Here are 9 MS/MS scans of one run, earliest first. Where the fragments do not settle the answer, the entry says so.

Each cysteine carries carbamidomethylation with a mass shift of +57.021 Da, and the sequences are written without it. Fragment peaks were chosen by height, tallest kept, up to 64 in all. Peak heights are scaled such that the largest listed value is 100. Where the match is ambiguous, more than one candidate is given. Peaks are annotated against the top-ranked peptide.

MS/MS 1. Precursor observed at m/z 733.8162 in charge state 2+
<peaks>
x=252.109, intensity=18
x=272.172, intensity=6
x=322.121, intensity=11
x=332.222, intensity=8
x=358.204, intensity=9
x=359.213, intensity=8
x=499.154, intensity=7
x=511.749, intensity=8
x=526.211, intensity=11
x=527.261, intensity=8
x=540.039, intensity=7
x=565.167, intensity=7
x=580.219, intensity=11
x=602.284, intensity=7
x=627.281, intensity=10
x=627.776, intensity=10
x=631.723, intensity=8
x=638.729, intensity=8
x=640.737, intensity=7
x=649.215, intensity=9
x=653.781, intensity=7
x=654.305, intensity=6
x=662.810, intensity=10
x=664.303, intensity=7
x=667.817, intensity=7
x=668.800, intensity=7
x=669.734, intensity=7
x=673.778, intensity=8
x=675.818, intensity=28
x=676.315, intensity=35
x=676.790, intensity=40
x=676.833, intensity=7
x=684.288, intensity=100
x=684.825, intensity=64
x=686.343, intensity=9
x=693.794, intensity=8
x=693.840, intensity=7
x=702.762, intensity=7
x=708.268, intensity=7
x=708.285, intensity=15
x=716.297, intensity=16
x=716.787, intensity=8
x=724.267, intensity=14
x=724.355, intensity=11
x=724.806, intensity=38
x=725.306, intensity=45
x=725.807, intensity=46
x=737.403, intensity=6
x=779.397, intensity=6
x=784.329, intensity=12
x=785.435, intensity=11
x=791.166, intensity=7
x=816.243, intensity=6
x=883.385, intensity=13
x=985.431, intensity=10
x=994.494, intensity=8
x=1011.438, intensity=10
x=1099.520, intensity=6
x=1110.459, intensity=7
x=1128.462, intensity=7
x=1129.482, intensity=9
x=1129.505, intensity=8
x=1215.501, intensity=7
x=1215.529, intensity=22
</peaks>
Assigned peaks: 358.204: y3 | 784.329: y7 | 883.385: y8 | 1215.529: y12 | 676.790: y13 2+ | 252.109: b2 | 686.343: y7-H3PO4 | 322.121: b3-NH3 | 1011.438: b11-H3PO4 | 684.825: precursor-H3PO4 2+ | 724.806: precursor-H2O 2+ | 725.306: precursor-NH3 2+ | 725.807: precursor-NH3 2+ M+1
Putative peptide: NHSSGTVSATS[Phospho]PNK
Assignment confidence: 50%
Competing matches: NHSSGTVS[Phospho]ATSPNK [25%]; NHSSGTVSAT[Phospho]SPNK [10%]; anything else [15%]
Same sequence; the site is what is uncertain.

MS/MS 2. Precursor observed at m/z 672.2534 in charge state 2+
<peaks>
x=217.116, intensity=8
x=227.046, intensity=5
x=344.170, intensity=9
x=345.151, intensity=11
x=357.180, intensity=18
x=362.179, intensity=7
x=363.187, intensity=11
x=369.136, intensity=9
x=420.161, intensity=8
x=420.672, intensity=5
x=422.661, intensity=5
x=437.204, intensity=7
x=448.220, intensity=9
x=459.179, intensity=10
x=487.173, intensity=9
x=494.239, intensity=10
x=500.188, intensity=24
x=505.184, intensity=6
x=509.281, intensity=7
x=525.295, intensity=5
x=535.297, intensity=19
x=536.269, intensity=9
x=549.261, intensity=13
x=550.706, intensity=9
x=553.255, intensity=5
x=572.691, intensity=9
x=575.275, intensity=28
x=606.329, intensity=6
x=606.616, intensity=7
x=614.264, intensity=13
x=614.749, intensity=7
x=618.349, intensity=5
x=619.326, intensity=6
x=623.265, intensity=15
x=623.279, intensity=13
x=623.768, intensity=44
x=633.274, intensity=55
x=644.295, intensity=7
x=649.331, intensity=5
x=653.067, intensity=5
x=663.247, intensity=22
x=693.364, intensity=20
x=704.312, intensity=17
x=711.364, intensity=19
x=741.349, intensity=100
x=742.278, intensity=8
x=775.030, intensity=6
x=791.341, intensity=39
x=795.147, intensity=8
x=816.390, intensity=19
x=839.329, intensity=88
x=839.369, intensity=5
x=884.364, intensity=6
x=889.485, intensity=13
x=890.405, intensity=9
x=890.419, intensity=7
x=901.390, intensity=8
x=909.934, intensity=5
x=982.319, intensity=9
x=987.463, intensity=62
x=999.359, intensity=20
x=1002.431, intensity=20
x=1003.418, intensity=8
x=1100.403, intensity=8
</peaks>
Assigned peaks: 575.275: y5 | 742.278: y6 | 839.329: y7 | 420.161: y7 2+ | 999.359: y8 | 500.188: y8 2+ | 1100.403: y9 | 550.706: y9 2+ | 345.151: b3 | 505.184: b4 | 644.295: y6-H3PO4 | 741.349: y7-H3PO4 | 901.390: y8-H3PO4 | 982.319: y8-NH3 | 1002.431: y9-H3PO4 | 487.173: b4-H2O | 623.265: precursor-H3PO4 2+ | 663.247: precursor-H2O 2+
Putative peptide: GWTCPS[Phospho]PDSTR
Assignment confidence: 98%
Competing matches: n/a

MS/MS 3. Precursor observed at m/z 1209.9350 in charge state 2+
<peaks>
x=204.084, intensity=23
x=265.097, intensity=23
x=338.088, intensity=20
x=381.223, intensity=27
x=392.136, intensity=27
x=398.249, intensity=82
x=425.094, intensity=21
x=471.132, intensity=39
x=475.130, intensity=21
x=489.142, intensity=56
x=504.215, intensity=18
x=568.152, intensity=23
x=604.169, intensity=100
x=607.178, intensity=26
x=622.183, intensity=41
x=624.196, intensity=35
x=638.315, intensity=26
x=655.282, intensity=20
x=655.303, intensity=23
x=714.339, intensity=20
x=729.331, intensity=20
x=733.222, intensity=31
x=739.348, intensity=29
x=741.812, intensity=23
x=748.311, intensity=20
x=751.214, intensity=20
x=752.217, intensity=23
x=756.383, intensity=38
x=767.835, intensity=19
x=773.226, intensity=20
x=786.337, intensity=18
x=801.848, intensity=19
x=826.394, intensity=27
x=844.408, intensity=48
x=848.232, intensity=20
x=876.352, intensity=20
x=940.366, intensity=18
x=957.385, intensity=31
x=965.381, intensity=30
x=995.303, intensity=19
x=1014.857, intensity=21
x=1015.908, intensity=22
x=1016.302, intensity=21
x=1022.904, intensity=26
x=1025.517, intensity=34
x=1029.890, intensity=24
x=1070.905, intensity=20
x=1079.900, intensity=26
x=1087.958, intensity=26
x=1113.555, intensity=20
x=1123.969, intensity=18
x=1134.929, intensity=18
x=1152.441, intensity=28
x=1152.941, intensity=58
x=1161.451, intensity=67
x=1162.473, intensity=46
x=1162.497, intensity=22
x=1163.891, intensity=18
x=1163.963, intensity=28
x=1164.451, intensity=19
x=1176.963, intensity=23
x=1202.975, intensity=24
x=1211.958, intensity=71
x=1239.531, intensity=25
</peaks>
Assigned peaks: 392.136: y3 | 622.183: y5 | 751.214: y6 | 995.303: y8 | 398.249: b3 | 756.383: b6 | 489.142: y4-H2O | 604.169: y5-H2O | 733.222: y6-H2O | 848.232: y7-H2O | 381.223: b3-NH3 | 638.315: b5-NH3 | 739.348: b6-NH3 | 826.394: b7-NH3 | 1025.517: b9-H3PO4 | 965.381: b17-H3PO4 2+ | 475.130: internal DEDD
Putative peptide: QIRPCTSLS[Phospho]DGEEDEDDEDE
Assignment confidence: 65%
Competing matches: QIRPCTS[Phospho]LSDGEEDEDDEDE [25%]
Same sequence; the site is what is uncertain.

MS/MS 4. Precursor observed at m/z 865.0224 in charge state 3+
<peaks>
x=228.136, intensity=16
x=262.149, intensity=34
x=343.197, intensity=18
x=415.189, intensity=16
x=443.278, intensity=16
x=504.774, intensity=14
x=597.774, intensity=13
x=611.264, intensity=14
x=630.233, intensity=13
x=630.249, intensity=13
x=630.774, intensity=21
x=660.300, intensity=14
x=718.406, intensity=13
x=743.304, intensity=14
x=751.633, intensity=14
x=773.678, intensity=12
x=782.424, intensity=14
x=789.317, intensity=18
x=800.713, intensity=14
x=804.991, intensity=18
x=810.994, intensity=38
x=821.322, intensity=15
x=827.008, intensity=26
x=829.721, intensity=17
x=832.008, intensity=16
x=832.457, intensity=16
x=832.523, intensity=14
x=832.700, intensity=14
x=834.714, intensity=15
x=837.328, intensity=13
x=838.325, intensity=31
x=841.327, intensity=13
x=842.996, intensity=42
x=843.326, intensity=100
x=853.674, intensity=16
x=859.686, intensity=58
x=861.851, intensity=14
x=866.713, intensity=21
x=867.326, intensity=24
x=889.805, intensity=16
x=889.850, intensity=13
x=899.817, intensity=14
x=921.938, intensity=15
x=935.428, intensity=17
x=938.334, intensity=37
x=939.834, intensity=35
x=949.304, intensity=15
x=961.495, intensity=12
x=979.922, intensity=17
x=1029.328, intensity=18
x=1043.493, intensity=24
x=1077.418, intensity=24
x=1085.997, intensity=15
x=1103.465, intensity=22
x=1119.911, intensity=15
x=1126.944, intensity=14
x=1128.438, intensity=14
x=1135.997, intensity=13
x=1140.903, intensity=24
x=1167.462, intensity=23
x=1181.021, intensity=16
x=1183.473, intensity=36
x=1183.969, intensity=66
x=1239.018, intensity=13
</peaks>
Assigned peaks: 262.149: y2 | 889.805: y14 2+ | 938.334: y15 2+ | 1126.944: y18 2+ | 1183.473: y19 2+ | 789.317: y19 3+ | 832.008: y20 3+ | 228.136: b2 | 718.406: b6 | 979.922: b16 2+ | 1183.969: y19 2+ M+1
Putative peptide: VQLTYLPHGCPKTS[Phospho]S[Phospho]EEEDSR
Assignment confidence: 40%
Competing matches: VQLTYLPHGCPKT[Phospho]S[Phospho]SEEEDSR [25%]; VQLTYLPHGCPKT[Phospho]SS[Phospho]EEEDSR [20%]; anything else [15%]
Same sequence; the site is what is uncertain.

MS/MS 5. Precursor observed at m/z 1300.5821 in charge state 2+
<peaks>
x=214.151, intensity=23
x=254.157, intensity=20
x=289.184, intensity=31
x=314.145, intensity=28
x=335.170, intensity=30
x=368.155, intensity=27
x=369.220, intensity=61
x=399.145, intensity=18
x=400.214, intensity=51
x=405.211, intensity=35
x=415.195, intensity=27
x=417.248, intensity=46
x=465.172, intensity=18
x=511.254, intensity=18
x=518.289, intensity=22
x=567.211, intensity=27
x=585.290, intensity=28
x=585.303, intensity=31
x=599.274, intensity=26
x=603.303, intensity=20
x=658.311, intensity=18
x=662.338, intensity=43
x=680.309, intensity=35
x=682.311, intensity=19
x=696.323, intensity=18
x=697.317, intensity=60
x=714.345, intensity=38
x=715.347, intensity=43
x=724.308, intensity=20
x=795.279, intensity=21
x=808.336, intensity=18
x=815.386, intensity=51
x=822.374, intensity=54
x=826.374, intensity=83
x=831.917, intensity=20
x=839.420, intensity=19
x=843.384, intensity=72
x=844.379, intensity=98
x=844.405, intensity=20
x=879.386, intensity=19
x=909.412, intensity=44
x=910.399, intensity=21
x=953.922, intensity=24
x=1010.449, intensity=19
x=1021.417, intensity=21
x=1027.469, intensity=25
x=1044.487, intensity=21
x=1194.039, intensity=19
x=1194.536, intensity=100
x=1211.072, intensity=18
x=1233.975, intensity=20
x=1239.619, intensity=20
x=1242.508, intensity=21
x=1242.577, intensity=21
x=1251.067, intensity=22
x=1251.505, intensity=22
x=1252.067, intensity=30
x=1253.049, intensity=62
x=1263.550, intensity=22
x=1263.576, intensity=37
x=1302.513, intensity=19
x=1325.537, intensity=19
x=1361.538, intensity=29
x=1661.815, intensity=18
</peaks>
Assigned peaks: 405.211: y3 | 518.289: y4 | 662.338: y6 | 822.374: y7 | 909.412: y8 | 1010.449: y9 | 1194.536: y11 | 1361.538: y12 | 879.386: y16 2+ | 400.214: b4 | 585.303: b6 | 714.345: b7 | 843.384: b8 | 1027.469: b10 | 1239.619: b12 | 1263.576: y12-H3PO4 | 511.254: b5-NH3 | 696.323: b7-H2O | 697.317: b7-NH3 | 815.386: a8 | 314.145: internal GQQ | 415.195: internal TGQQ
Putative peptide: LTGQQGEEPSLVS[Phospho]PSTSCGSLTER
Assignment confidence: 99%
Competing matches: n/a

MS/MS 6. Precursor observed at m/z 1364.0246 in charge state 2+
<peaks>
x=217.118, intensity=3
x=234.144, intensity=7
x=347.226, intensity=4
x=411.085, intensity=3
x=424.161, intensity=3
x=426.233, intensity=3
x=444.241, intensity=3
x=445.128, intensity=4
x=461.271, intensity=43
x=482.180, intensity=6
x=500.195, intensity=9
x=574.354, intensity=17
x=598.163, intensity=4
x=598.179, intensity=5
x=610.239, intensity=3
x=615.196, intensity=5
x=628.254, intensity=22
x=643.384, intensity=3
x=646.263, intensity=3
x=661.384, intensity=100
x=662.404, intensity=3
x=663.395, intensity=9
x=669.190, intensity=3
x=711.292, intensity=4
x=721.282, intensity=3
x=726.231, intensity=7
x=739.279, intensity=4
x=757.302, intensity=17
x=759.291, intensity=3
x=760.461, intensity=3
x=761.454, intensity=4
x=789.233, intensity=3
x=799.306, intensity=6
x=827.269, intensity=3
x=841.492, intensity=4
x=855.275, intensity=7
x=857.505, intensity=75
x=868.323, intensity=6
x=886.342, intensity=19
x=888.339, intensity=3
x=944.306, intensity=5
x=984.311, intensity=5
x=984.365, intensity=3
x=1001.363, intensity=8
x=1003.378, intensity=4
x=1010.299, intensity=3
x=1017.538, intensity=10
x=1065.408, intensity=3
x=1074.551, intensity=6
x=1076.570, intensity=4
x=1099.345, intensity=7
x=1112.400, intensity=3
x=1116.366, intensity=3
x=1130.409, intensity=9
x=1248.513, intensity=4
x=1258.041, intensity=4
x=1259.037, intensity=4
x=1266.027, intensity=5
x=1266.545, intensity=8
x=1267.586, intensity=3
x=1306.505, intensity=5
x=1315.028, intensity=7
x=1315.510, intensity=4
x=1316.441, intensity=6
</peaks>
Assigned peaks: 234.144: y2 | 347.226: y3 | 461.271: y4 | 574.354: y5 | 661.384: y6 | 760.461: y7 | 857.505: y8 | 1017.538: y9 | 1074.551: y10 | 598.179: b5 | 726.231: b6 | 855.275: b7 | 984.311: b8 | 1099.345: b9 | 217.118: y2-NH3 | 444.241: y4-NH3 | 643.384: y6-H2O | 500.195: b5-H3PO4 | 628.254: b6-H3PO4 | 757.302: b7-H3PO4 | 886.342: b8-H3PO4 | 1001.363: b9-H3PO4 | 1130.409: b10-H3PO4 | 1315.028: precursor-H3PO4 2+
Putative peptide: S[Phospho]DISDQEEDEES[Phospho]EGCPVSINLSK
Assignment confidence: 55%
Competing matches: SDIS[Phospho]DQEEDEES[Phospho]EGCPVSINLSK [45%]
Same sequence; the site is what is uncertain.

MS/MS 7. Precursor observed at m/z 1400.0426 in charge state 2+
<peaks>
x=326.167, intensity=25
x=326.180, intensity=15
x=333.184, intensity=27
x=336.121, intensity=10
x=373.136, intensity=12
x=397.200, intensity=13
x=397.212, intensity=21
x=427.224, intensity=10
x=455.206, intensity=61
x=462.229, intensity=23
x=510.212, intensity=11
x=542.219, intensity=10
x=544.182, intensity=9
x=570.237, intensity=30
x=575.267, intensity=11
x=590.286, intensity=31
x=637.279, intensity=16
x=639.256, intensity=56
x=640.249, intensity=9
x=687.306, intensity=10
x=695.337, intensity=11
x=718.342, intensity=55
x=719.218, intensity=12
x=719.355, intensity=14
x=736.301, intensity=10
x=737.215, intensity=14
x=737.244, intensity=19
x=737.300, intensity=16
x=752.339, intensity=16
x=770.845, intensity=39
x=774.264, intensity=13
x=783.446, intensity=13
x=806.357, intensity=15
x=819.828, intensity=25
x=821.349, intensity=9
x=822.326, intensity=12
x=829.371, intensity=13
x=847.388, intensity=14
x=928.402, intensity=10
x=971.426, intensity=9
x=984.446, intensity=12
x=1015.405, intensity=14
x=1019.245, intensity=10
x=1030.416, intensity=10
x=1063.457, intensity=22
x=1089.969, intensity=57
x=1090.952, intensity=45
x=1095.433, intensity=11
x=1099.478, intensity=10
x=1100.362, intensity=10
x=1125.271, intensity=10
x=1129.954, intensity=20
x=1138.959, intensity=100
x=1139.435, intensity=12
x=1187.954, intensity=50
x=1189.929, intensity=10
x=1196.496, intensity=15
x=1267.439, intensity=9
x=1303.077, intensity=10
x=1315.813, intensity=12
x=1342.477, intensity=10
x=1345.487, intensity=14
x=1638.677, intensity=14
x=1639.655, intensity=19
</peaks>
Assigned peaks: 333.184: y3 | 462.229: y4 | 590.286: y5 | 718.342: y6 | 847.388: y7 | 1063.457: y9 | 1345.487: y11 | 1638.677: y14 | 819.828: y14 2+ | 1139.435: y19 2+ | 1187.954: y20 2+ | 637.279: b6 | 829.371: y7-H2O | 770.845: y14-H3PO4 2+ | 1138.959: y20-H3PO4 2+ | 326.167: internal IPD | 570.237: internal PDLED
Putative peptide: [Gln->pyro-Glu]-QEAIPDLEDS[Phospho]PPVS[Phospho]DSEEQQESAR
Assignment confidence: 70%
Competing matches: [Gln->pyro-Glu]-QEAIPDLEDS[Phospho]PPVSDS[Phospho]EEQQESAR [20%]
Same sequence; the site is what is uncertain.

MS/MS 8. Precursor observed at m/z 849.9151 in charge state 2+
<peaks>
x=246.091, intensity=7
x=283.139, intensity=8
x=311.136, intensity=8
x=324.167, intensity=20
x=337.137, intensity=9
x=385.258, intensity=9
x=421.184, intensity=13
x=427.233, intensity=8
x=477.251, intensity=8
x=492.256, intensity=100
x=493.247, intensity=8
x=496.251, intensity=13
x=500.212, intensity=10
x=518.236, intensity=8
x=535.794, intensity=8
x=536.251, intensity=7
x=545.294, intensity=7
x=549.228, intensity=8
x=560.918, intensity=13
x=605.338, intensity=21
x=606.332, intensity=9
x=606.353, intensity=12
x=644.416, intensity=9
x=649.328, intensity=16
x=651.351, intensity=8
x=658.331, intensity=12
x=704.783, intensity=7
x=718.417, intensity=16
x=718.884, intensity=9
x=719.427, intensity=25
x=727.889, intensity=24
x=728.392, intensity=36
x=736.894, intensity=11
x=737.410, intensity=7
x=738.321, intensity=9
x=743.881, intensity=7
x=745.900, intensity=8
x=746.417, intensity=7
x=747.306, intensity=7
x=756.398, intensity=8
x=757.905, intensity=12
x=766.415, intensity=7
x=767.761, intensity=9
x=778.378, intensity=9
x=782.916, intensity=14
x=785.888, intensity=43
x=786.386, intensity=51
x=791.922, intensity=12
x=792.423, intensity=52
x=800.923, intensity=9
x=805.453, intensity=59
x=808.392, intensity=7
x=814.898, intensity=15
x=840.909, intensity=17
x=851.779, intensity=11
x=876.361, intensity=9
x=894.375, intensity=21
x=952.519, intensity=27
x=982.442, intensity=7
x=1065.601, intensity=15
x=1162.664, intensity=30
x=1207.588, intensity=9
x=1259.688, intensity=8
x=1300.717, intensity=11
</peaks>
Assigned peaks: 492.256: y4 | 605.338: y5 | 718.417: y6 | 805.453: y7 | 952.519: y8 | 1065.601: y9 | 1162.664: y10 | 785.888: y14 2+ | 283.139: b4 | 747.306: b8 | 894.375: b9 | 1207.588: b12 | 736.894: y14-H3PO4 2+ | 536.251: b7-H3PO4 | 649.328: b8-H3PO4 | 876.361: b9-H2O | 800.923: precursor-H3PO4 2+ | 840.909: precursor-H2O 2+ | 786.386: y14 2+ M+1
Putative peptide: AGPGSS[Phospho]PLFSLLPGYR
Assignment confidence: 75%
Competing matches: AGPGS[Phospho]SPLFSLLPGYR [25%]
Same sequence; the site is what is uncertain.

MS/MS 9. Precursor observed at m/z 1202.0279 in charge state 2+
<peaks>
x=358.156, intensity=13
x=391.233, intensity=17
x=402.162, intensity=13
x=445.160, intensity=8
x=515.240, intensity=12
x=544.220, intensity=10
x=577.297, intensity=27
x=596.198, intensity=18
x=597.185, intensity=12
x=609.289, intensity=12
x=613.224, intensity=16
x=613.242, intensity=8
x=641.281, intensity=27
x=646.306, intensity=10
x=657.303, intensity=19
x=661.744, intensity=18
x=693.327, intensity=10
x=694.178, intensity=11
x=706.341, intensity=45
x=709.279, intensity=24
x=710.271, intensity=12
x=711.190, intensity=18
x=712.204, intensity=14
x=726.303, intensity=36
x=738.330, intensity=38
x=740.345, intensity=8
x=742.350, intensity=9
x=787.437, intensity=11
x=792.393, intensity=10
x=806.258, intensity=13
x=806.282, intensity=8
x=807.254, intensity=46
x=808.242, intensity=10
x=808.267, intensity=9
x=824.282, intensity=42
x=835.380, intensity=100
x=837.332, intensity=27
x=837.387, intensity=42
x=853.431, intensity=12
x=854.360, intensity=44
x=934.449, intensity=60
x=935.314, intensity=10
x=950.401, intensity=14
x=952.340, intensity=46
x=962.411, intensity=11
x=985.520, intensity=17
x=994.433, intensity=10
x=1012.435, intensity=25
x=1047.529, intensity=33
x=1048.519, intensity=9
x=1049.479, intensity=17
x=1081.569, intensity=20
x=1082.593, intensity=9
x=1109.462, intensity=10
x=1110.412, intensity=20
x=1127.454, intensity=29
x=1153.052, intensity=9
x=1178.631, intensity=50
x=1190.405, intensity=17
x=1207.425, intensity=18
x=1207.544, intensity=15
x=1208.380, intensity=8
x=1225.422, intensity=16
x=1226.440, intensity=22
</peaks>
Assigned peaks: 1081.569: y10 | 1178.631: y11 | 711.190: b6 | 824.282: b7 | 952.340: b8 | 1110.412: b10 | 1225.422: b11 | 613.224: b6-H3PO4 | 694.178: b6-NH3 | 726.303: b7-H3PO4 | 806.282: b7-H2O | 807.254: b7-NH3 | 854.360: b8-H3PO4 | 935.314: b8-NH3 | 1012.435: b10-H3PO4 | 1127.454: b11-H3PO4 | 1207.425: b11-H2O | 1153.052: precursor-H3PO4 2+ | 391.233: internal PPPV | 402.162: internal QGTD | 577.297: internal PPPVGE | 609.289: internal PPVGEE | 641.281: internal PVGEEE
Putative peptide: QGS[Phospho]EDNLQGTDPPPVGEEEVLL
Assignment confidence: 90%
Competing matches: n/a

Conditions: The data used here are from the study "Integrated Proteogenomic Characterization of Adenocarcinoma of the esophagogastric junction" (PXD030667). Species of origin: Homo sapiens. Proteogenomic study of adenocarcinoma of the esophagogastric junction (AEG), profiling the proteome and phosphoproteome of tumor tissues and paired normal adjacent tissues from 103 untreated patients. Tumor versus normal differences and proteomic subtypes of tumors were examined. The sample was digested using trypsin. Instrument: autoflex.